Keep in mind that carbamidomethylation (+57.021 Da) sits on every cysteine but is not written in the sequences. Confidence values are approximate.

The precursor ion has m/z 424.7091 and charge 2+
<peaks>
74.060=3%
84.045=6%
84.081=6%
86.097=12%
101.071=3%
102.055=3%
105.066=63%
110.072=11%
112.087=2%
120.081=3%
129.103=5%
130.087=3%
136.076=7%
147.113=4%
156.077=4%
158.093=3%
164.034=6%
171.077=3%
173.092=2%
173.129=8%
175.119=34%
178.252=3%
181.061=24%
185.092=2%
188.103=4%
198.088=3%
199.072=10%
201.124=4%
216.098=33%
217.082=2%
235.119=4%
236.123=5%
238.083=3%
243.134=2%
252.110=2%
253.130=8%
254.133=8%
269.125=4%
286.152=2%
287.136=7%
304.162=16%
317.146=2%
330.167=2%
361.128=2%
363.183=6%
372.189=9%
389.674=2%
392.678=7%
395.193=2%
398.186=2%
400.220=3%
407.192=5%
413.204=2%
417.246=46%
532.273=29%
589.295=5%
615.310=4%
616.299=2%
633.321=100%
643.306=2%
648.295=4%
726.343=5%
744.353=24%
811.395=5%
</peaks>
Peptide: SQTDIER
Certainty: 99%
Could also be: none close
Modifications: none
Molecular formula: C33H57N11O15
Calculated mass: 847.4036 Da
Matched intensity: 60%
From protein: Oxysterol-binding protein-related protein 3 (OSBPL3, Q9H4L5)
Position in protein: 86-92
Protein's organism: Homo sapiens
Neutral mass: 847.404 Da
Order taken from the database: S1-Q2
Assignments:
m/z 74.06: immonium T
m/z 84.05: immonium E-H2O
m/z 86.10: immonium L/I
m/z 101.07: immonium Q
m/z 102.06: immonium E
m/z 112.09: immonium R-NH3
m/z 158.09: y1-NH3
m/z 175.12: y1
m/z 188.10: a2
m/z 198.09: b2-H2O
m/z 199.07: b2-NH3
m/z 216.10: b2
m/z 217.08: TD internal
m/z 243.13: IE internal
m/z 286.15: y2-H2O
m/z 287.14: y2-NH3
m/z 304.16: y2
m/z 317.15: b3
m/z 330.17: TDI internal
m/z 372.19: y6-H2O 2+
m/z 400.22: y3-NH3
m/z 417.25: y3
m/z 532.27: y4
m/z 615.31: y5-H2O
m/z 616.30: y5-NH3
m/z 633.32: y5
m/z 744.35: y6-NH3

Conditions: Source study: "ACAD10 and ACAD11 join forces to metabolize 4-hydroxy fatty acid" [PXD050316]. The sample was sourced from Homo sapiens. Experimental condition: material: cell lysate affinity pull-down; extract: anti-HA pull-down. The proteins had been digested by trypsin. Instrument used: Orbitrap Fusion Lumos. Fragmentation used: HCD.